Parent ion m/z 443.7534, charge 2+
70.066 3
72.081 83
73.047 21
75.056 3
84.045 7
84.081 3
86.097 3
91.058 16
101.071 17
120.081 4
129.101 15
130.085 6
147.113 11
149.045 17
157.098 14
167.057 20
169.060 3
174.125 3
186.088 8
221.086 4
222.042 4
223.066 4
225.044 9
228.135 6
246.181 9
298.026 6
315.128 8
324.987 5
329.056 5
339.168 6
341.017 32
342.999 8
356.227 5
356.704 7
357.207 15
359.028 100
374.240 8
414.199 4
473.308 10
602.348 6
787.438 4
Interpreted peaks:
mz,ion
147.113,y1 +K
246.181,y2 +V
374.240,y3 +Q
473.308,y4 +V
602.348,y5 +E
787.438,y7 +GQ
157.098,b2 +VG
414.199,b4 +QE
130.085,y1-NH3
356.227,y3-H2O
356.704,y6-H2O++
129.101,a2
315.128,internal GQE
72.081,V immonium
84.045,E-H2O immonium
84.081,K-NH3 immonium
101.071,Q immonium
Best hit: VGQEVQVK (99%)
PTMs: none
Chemical formula: C38H67N11O13
Calculated monoisotopic mass: 885.4920 Da
Mass error: +0.3 ppm
Cleavages seen: 7 of 7
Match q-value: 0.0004
Source protein: Small ribosomal subunit protein bS1 (rpsA, Q8CWR9)
Residues: 325-332
Taxon: Streptococcus pneumoniae
Measured neutral mass: 885.492 Da
Order taken from the database: none

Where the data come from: Species listed for the study: Streptococcus pneumoniae TIGR4 and Streptococcus pneumoniae D39. Digested with trypsin. The fragmentation method was HCD, and the measurements were made on Q Exactive HF.